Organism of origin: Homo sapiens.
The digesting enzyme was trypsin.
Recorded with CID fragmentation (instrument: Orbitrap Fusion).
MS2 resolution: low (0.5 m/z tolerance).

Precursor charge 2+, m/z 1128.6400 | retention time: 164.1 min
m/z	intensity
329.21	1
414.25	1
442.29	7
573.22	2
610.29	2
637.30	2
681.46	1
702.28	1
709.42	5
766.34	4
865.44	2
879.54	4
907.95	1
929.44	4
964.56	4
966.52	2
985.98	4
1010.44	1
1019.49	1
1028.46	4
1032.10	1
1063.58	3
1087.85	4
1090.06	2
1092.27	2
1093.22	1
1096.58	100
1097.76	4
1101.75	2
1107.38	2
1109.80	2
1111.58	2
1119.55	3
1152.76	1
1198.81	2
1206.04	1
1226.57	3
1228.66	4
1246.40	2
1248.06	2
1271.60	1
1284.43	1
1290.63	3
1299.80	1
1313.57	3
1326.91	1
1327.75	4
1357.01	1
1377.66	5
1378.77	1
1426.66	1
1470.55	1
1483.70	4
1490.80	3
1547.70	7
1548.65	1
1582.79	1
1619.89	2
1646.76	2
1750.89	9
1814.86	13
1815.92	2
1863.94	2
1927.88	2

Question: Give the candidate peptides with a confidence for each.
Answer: {"(tmt)-VLPAVGISYVVYENM(ox)K(tmt)": "99%"}

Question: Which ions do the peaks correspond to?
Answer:
637.30,y3
766.34,y4
929.44,y5
1028.46,y6
1290.63,y8
1377.66,y9
1547.70,y11
1646.76,y12
1814.86,y14
1927.88,y15
964.56,y15(2+)
329.21,b1
442.29,b2
610.29,b4
709.42,b5
879.54,b7
966.52,b8
1228.66,b10
1327.75,b11
1619.89,b13
1111.58,b9-H2O
1863.94,b15-NH3
414.25,a2
1119.55,p-H2O(2+)
1378.77,y9 iso1
1548.65,y11 iso1
1815.92,y14 iso1